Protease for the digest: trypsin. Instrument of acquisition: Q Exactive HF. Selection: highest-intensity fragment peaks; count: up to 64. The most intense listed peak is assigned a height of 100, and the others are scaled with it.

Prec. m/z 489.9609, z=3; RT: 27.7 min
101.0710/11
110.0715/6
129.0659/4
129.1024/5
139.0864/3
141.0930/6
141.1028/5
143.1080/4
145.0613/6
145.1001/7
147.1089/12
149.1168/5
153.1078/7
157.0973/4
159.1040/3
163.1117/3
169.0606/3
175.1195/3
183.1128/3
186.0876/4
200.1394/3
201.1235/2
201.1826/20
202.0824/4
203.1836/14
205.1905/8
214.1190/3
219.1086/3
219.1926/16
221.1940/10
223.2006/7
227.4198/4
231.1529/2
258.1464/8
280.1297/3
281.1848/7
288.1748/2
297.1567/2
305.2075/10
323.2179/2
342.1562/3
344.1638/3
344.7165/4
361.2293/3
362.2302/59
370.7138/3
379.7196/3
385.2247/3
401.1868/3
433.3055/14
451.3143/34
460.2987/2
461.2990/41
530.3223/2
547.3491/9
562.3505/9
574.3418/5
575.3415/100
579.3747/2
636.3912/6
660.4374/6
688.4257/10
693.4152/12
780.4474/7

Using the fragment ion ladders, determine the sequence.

Precursor m/z 489.9609 at 3+ works out to 1466.861 Da neutral mass.

Beginning at water plus a proton (19.018), read the y ions from the C-terminus:
y1 451.3143: +432.2965 = K(+304.21)
y2 579.3747: +128.0604 = Q
y3 636.3912: +57.0165 = G
y4 693.4152: +57.0240 = G
y5 780.4474: +87.0322 = S
Subtract the last y ion from the whole peptide (MH+): 687.42 = residues left unassigned

b ladder as read from the N-terminus, with a proton (1.007) as the base:
b1 362.2302: +361.2229 = G with the terminal +304.21
b2 461.2990: +99.0688 = V
b3 575.3415: +114.0425 = N
b4 688.4257: +113.0842 = L/I

Matched to (itraq8)-GVNLSGGQK(itraq8), 1466.867 Da calc. The ladders do not distinguish L from I.

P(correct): 90%
Also possible: (itraq8)-GVNISGGQK(itraq8) (10%)
Peak assignments (first sequence): 575.3415 b3, 362.2302 b1, 461.2990 b2, 451.3143 y1, 433.3055 a2, 693.4152 y4, 101.0710 Q immonium, 688.4257 b4, 562.3505 y2-NH3, 547.3491 a3, 780.4474 y5, 636.3912 y3, 145.0613 internal SG, 202.0824 internal SGG, 186.0876 internal GQ, 183.1128 internal LS-H2O, 214.1190 internal VN, 579.3747 y2, 201.1235 internal LS